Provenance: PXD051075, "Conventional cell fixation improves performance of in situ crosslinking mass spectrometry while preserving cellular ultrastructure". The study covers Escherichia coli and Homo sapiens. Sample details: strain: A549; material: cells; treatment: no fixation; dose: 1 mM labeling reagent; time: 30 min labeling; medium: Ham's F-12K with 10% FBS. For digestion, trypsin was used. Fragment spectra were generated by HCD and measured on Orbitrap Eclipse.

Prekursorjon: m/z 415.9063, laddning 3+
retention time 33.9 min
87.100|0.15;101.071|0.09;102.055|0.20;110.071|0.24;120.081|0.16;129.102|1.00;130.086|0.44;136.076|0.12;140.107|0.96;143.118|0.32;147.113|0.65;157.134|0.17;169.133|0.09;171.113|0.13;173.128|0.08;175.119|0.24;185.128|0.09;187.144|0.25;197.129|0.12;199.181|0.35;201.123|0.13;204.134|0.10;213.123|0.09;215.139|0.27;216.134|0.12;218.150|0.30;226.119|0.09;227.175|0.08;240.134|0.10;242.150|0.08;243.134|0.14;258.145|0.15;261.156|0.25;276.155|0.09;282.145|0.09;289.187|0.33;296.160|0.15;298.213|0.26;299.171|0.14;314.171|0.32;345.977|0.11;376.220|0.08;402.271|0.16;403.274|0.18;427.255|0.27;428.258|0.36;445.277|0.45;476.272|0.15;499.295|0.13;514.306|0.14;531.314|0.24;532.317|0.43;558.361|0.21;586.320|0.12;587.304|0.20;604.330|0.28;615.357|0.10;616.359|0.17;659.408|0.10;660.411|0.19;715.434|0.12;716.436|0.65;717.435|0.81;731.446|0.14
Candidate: SKIETEIK[+56.0262]NK, 85%
Modified residues: propionylation on K8
Molecular formula: C54H96N14O19
Matched intensity: 22%
Bond coverage: 5 of 9
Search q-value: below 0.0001
Protein's organism: Homo sapiens
Stretches of unproven order: S1-K2, I3-E6
What each peak is: 147.113 is y1 +K | 261.156 is y2 +N | 445.277 is y3 +K[+56.0262] | 558.361 is y4 +I | 216.134 is b2 +SK | 129.102 is y1-H2O | 130.086 is y1-NH3 | 102.055 is Imm-E